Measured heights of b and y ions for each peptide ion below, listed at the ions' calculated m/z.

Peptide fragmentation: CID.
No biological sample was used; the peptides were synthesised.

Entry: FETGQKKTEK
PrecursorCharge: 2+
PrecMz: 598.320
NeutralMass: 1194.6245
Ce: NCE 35
ms2:
  276.155: 3  # y_2
  277.118: 24  # b_2
  377.203: 14  # y_3
  378.166: 10  # b_3
  460.745: 100  # b_8++
  505.298: 17  # y_4
  525.267: 38  # b_9++
  563.246: 10  # b_5
  633.393: 14  # y_5
  691.341: 7  # b_6
  818.473: 21  # y_7
  819.436: 24  # b_7
  919.521: 38  # y_8
  920.484: 24  # b_8
  1049.526: 24  # b_9

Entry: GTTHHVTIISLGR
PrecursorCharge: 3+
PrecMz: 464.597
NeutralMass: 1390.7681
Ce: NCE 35
ms2:
  173.116: 3  # y_3++
  175.119: 3  # y_1
  199.095: 14  # b_4++
  216.632: 3  # y_4++
  232.140: 11  # y_2
  260.124: 2  # b_3
  273.174: 16  # y_5++
  317.159: 13  # b_6++
  329.716: 8  # y_6++
  345.224: 25  # y_3
  367.683: 38  # b_7++
  380.240: 11  # y_7++
  397.183: 5  # b_4
  424.225: 51  # b_8++
  429.774: 6  # y_8++
  432.257: 100  # y_4
  480.767: 56  # b_9++
  498.303: 5  # y_9++
  524.283: 19  # b_10++
  534.242: 10  # b_5
  545.341: 67  # y_5
  566.833: 11  # y_10++
  580.825: 3  # b_11++
  609.336: 5  # b_12++
  617.357: 19  # y_11++
  633.310: 11  # b_6
  658.425: 25  # y_6
  667.881: 3  # y_12++
  734.358: 11  # b_7
  759.472: 13  # y_7
  847.442: 16  # b_8
  960.526: 2  # b_9

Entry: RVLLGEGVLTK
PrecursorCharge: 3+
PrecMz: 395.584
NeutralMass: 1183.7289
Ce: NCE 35
ms2:
  147.113: 6  # y_1
  185.134: 5  # b_3++
  230.660: 5  # y_4++
  241.676: 2  # b_4++
  248.160: 17  # y_2
  256.177: 100  # b_2
  259.171: 9  # y_5++
  270.187: 62  # b_5++
  323.692: 39  # y_6++
  334.708: 95  # b_6++
  352.203: 3  # y_7++
  361.245: 34  # y_3
  363.219: 16  # b_7++
  369.261: 20  # b_3
  412.753: 33  # b_8++
  460.313: 13  # y_4
  465.287: 3  # y_9++
  469.295: 7  # b_9++
  482.345: 10  # b_4
  514.821: 4  # y_10++
  517.334: 85  # y_5
  519.819: 10  # b_10++
  539.366: 41  # b_5
  646.377: 57  # y_6
  668.409: 8  # b_6
  725.430: 3  # b_7

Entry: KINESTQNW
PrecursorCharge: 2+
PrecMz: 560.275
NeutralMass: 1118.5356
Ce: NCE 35
ms2:
  205.097: 34  # y_1
  242.186: 6  # b_2
  243.140: 2  # b_4++
  319.140: 56  # y_2
  356.229: 14  # b_3
  401.209: 1  # b_7++
  447.199: 15  # y_3
  458.230: 17  # b_8++
  485.272: 57  # b_4
  548.246: 20  # y_4
  572.304: 23  # b_5
  635.278: 37  # y_5
  673.352: 29  # b_6
  764.321: 14  # y_6
  801.410: 91  # b_7
  878.364: 13  # y_7
  915.453: 100  # b_8

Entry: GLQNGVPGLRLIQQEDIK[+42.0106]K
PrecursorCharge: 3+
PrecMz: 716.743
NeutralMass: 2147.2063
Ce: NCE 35
ms2:
  299.171: 1  # b_3
  470.236: 1  # b_5
  545.329: 1  # y_4
  553.327: 2  # b_11++
  569.304: 7  # b_6
  609.870: 3  # b_12++
  656.883: 2  # y_10++
  666.357: 1  # b_7
  674.372: 2  # y_5
  741.936: 2  # y_12++
  790.462: 100  # y_13++
  802.430: 2  # y_6
  836.462: 1  # b_9
  839.996: 7  # y_14++
  868.507: 14  # y_15++
  916.505: 4  # b_17++
  925.528: 18  # y_16++
  930.489: 3  # y_7
  989.558: 7  # y_17++
  1001.558: 3  # b_18++

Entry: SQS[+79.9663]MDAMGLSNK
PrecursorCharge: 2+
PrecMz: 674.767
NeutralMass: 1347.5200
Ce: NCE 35
ms2:
  216.098: 25  # b_2
  261.156: 10  # y_2
  348.188: 65  # y_3
  360.689: 13  # y_7++
  383.096: 6  # b_3
  418.203: 3  # y_8++
  461.272: 15  # y_4
  483.723: 7  # y_9++
  514.137: 5  # b_4
  518.293: 100  # y_5
  567.222: 7  # y_10++
  629.164: 36  # b_5
  631.251: 10  # y_11++
  649.334: 56  # y_6
  700.201: 4  # b_6
  720.371: 43  # y_7
  831.241: 13  # b_7
  835.398: 55  # y_8
  888.263: 2  # b_8
  966.438: 30  # y_9
  1001.347: 12  # b_9
  1088.379: 4  # b_10
  1133.437: 49  # y_10
  1202.422: 3  # b_11

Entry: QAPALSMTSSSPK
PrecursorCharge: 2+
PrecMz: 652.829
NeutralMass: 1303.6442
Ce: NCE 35
ms2:
  200.103: 5  # b_2
  244.166: 5  # y_2
  303.658: 2  # y_6++
  331.198: 7  # y_3
  368.193: 1  # b_4
  418.230: 3  # y_4
  469.237: 2  # y_9++
  481.277: 5  # b_5
  505.262: 7  # y_5
  553.282: 100  # y_11++
  568.309: 2  # b_6
  588.800: 7  # y_12++
  606.309: 10  # y_6
  737.350: 18  # y_7
  800.397: 2  # b_8
  824.382: 57  # y_8
  937.466: 10  # y_9
  974.461: 2  # b_10
  1008.503: 2  # y_10
  1061.493: 3  # b_11
  1105.556: 49  # y_11